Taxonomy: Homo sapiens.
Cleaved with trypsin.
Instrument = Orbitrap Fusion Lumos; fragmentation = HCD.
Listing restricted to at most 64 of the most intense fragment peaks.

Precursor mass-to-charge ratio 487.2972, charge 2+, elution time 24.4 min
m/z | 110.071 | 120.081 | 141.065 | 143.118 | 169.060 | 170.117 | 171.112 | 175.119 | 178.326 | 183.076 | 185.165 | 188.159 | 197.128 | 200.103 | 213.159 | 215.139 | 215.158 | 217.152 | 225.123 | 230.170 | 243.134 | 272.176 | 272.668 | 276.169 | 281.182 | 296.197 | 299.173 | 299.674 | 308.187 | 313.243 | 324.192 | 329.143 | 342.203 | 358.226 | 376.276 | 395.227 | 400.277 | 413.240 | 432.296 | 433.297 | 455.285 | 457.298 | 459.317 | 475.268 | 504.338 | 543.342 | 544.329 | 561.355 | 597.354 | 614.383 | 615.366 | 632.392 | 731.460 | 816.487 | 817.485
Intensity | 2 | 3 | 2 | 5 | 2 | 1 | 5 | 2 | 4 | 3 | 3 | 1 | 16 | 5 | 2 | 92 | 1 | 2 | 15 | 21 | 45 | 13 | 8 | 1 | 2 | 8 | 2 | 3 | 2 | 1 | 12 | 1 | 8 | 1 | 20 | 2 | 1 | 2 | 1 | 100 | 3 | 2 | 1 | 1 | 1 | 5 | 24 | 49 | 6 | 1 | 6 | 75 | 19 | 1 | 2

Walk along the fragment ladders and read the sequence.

With a charge of 2+, the precursor at m/z 487.2972 amounts to 972.580 Da as a neutral molecule.

y series, read from the C-terminus, beginning at water plus a proton (19.018):
y1 376.276: +357.258 = K(+229.16)
y2 433.297: +57.021 = G
y3 561.355: +128.058 = Q
y4 632.392: +71.037 = A
y5 731.460: +99.068 = V
Mass difference, last y ion to MH+: 242.13 = a gap that fits E + L/I (order open)

b ladder, read from the N-terminal end, beginning with a proton (1.007):
b2 243.134: +242.127 = a gap that fits E + L/I (order open)
b3 342.203: +99.069 = V
b4 413.240: +71.037 = A
Subtracting water and the last b ion from MH+: 542.34 = residues left unassigned

These singly charged ions give only part of the sequence: [242.127]VAQGK(+229.16).

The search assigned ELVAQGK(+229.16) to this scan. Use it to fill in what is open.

242.127: EL, 242.127 by calculation
Total: 972.581 Da calculated, 972.580 Da from the precursor.

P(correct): 0.98
Ion assignments: 143.118 [int VA-CO] | 171.112 [int VA] | 185.165 [int LV-CO] | 200.103 [int AQ] | 213.159 [int LV] | 215.139 [a2] | 225.123 [b2-H2O] | 230.170 [intact tag] | 243.134 [b2] | 299.173 [int VAQ] | 308.187 [y4-NH3(2+)] | 324.192 [b3-H2O] | 342.203 [b3] | 376.276 [y1] | 395.227 [b4-H2O] | 413.240 [b4] | 433.297 [y2] | 543.342 [y3-H2O] | 544.329 [y3-NH3] | 561.355 [y3] | 614.383 [y4-H2O] | 615.366 [y4-NH3] | 632.392 [y4] | 731.460 [y5]